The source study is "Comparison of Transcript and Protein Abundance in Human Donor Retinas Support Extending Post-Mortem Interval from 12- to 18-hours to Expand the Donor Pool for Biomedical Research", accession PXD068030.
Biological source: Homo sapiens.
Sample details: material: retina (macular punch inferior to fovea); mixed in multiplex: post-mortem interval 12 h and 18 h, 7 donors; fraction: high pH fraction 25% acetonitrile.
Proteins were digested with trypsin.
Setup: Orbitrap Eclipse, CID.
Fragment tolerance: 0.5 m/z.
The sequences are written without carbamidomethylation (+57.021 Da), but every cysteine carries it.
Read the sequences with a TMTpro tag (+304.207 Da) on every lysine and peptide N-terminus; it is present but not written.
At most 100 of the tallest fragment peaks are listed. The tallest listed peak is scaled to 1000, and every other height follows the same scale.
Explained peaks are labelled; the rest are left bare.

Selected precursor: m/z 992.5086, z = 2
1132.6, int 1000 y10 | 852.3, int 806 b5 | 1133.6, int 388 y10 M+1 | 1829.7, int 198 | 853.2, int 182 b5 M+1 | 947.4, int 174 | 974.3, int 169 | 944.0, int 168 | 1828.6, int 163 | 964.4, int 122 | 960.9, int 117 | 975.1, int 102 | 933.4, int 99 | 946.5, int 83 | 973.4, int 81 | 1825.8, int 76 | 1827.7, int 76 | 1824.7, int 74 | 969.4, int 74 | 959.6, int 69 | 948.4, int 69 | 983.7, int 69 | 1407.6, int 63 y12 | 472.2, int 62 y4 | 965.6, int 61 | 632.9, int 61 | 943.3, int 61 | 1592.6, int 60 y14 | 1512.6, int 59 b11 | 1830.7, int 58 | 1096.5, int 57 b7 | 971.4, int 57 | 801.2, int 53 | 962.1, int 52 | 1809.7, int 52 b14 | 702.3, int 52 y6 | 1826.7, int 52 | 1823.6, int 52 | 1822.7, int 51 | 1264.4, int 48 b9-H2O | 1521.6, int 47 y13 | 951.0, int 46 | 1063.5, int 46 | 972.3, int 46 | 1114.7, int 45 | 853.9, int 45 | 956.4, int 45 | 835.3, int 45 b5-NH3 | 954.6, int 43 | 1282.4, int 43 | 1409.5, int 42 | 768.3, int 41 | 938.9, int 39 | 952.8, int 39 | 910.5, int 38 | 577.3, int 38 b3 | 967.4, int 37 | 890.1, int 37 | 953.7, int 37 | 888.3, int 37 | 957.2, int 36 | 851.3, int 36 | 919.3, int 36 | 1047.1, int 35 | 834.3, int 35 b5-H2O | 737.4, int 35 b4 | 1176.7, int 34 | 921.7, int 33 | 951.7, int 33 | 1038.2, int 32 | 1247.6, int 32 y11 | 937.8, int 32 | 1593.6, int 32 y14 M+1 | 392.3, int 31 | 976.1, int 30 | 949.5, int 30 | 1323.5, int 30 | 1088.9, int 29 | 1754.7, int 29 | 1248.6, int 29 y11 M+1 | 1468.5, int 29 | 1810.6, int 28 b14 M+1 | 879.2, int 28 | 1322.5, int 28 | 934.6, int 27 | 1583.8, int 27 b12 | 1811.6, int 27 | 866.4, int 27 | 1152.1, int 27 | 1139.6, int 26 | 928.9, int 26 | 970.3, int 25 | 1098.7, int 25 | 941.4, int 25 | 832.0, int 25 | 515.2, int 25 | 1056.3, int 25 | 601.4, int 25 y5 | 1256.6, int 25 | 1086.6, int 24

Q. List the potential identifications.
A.
- SANCDPFSVTEALIR 99%

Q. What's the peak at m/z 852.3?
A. That's b5 at m/z 852.3, in other words the first 5 residues (SANCD), charge 1+.